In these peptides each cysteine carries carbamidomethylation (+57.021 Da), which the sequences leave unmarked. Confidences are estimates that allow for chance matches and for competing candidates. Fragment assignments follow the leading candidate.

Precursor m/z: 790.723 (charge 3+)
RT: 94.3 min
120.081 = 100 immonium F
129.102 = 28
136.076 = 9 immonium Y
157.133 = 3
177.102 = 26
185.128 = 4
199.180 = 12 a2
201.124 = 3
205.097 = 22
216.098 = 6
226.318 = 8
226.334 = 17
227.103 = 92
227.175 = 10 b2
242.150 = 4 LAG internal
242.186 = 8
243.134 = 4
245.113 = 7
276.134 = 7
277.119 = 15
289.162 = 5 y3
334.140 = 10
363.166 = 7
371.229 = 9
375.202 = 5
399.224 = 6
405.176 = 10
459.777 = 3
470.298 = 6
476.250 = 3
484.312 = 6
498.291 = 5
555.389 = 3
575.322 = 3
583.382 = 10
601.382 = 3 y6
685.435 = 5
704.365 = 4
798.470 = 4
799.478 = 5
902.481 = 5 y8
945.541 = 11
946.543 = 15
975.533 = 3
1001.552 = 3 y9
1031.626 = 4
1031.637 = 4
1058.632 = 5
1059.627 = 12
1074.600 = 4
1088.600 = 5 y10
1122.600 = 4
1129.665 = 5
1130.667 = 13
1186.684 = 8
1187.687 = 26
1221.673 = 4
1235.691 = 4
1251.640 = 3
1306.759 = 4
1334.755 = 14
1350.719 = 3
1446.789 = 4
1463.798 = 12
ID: LLLAGYDDFNCSVWDALKGGR
Confidence in the match: 90%
Modified residues: only the fixed ones | Formula: C106H160N28O32S | Calculated monoisotopic mass: 2369.1474 Da | Stretches of unproven order: L3-C11, W14-D15, A16-K18, G19-R21
Probable co-eluting peptide: LKEIVTNFLAGFEP (2+, m/z 789.43): b2 at 242.186 | y2 at 245.113 | b3 at 371.229 | b4 at 484.312 | b5 at 583.382 | b7 at 798.470 | b8 at 945.541 | b10 at 1129.665 | b11 at 1186.684

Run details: The sample comes from Rattus norvegicus. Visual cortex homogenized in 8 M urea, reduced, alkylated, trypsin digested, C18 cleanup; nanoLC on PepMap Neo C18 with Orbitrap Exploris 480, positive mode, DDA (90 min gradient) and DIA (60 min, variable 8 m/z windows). Sample details: strain: Brown Norway; material: visual cortex; treatment: orchiectomy. Digestion: trypsin. Source instrument: Orbitrap Exploris 480.